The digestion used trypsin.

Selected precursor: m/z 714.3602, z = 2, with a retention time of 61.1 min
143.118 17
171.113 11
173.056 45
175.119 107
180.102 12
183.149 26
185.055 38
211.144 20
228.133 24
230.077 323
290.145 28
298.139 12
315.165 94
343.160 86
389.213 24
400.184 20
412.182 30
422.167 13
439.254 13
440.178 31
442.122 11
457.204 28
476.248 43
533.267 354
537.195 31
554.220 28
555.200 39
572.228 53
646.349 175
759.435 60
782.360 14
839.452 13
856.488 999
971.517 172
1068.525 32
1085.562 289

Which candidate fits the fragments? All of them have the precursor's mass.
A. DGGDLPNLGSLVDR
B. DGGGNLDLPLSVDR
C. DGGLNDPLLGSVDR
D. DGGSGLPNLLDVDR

C (DGGLNDPLLGSVDR). Matching b and y ions: 8 for A, 6 for B, 16 for C and 5 for D.

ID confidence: confident
Matched peaks: 143.118 int. GL-CO, 171.113 int. GL, 173.056 b_2, 175.119 y_1, 183.149 int. PL-CO, 211.144 int. PL, 228.133 int. LN, 230.077 b_3, 290.145 y_2, 315.165 a_4, 343.160 b_4, 389.213 y_3, 400.184 int. GLND, 439.254 int. DPLL, 440.178 b_5-NH3, 457.204 b_5, 476.248 y_4, 533.267 y_5, 554.220 b_6-H2O, 555.200 b_6-NH3, 572.228 b_6, 646.349 y_6, 759.435 y_7, 782.360 b_8, 839.452 y_8-NH3, 856.488 y_8, 971.517 y_9, 1068.525 y_10-NH3, 1085.562 y_10